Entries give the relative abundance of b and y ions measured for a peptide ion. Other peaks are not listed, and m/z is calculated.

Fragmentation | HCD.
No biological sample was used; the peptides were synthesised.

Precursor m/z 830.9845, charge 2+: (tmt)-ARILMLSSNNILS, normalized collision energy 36
picco 219.134 int. 3 y2
picco 457.308 int. 2 b2
picco 464.304 int. 3 b6^2
picco 507.820 int. 3 b7^2
picco 551.336 int. 6 b8^2
picco 608.358 int. 38 b9^2
picco 665.379 int. 100 b10^2
picco 683.477 int. 2 b4
picco 721.921 int. 13 b11^2
picco 778.463 int. 2 b12^2
picco 814.517 int. 2 b5
picco 927.601 int. 3 b6
picco 1014.633 int. 2 b7
picco 1101.665 int. 2 b8
picco 1215.708 int. 4 b9
picco 1329.751 int. 7 b10

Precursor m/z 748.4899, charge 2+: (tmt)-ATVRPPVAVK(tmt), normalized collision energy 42
picco 301.207 int. 42 b1
picco 376.276 int. 89 y1
picco 402.255 int. 60 b2
picco 420.281 int. 12 y6^2
picco 475.344 int. 32 y2
picco 501.323 int. 40 b3
picco 511.321 int. 7 b8^2
picco 546.381 int. 38 y3
picco 547.866 int. 7 y8^2
picco 598.390 int. 5 y9^2
picco 645.450 int. 5 y4
picco 657.424 int. 66 b4
picco 742.502 int. 28 y5
picco 839.555 int. 100 y6
picco 995.656 int. 4 y7
picco 1021.636 int. 4 b8
picco 1120.704 int. 10 b9
picco 1195.772 int. 5 y9

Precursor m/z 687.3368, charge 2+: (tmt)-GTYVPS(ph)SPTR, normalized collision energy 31
picco 175.119 int. 39 y1
picco 287.192 int. 10 b1
picco 373.219 int. 11 y3
picco 388.239 int. 14 b2
picco 460.251 int. 15 y4
picco 551.303 int. 46 b3
picco 650.371 int. 100 b4

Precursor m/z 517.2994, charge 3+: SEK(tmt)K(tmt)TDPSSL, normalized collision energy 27
picco 132.102 int. 11 y1
picco 217.082 int. 2 b2
picco 219.134 int. 23 y2
picco 287.674 int. 1 b3^2
picco 306.166 int. 2 y3
picco 403.219 int. 22 y4
picco 466.302 int. 11 b4^2
picco 516.826 int. 14 b5^2
picco 518.246 int. 3 y5
picco 574.340 int. 100 b3
picco 622.866 int. 3 b7^2
picco 666.382 int. 46 b8^2
picco 709.898 int. 24 b9^2

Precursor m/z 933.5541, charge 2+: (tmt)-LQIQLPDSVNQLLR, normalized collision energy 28
picco 175.119 int. 22 y1
picco 343.254 int. 52 b1
picco 401.287 int. 4 y3
picco 471.313 int. 48 b2
picco 529.346 int. 6 y4
picco 584.397 int. 39 b3
picco 712.456 int. 61 b4
picco 742.457 int. 3 y6
picco 825.540 int. 100 b5
picco 829.489 int. 92 y7
picco 944.516 int. 4 y8
picco 1037.619 int. 65 b7
picco 1041.569 int. 89 y9
picco 1154.653 int. 25 y10
picco 1223.720 int. 8 b9
picco 1282.711 int. 34 y11
picco 1337.763 int. 3 b10
picco 1395.795 int. 28 y12
picco 1523.854 int. 20 y13
picco 1578.905 int. 4 b12
picco 1691.989 int. 4 b13

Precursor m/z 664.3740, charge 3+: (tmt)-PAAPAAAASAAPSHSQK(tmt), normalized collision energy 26
picco 364.716 int. 18 y4^2
picco 376.276 int. 7 y1
picco 398.260 int. 2 b2
picco 456.759 int. 100 y6^2
picco 492.277 int. 28 y7^2
picco 504.334 int. 13 y2
picco 527.796 int. 6 y8^2
picco 571.312 int. 6 y9^2
picco 591.366 int. 27 y3
picco 606.830 int. 5 y10^2
picco 637.387 int. 8 b5
picco 700.878 int. 9 b14^2
picco 708.424 int. 14 b6
picco 728.425 int. 6 y4
picco 744.394 int. 6 b15^2
picco 761.912 int. 5 y14^2
picco 779.461 int. 8 b7
picco 808.423 int. 3 b16^2
picco 815.457 int. 7 y5
picco 850.498 int. 8 b8
picco 912.510 int. 65 y6
picco 937.530 int. 4 b9
picco 983.547 int. 8 y7
picco 1008.568 int. 7 b10
picco 1079.605 int. 20 b11
picco 1141.616 int. 4 y9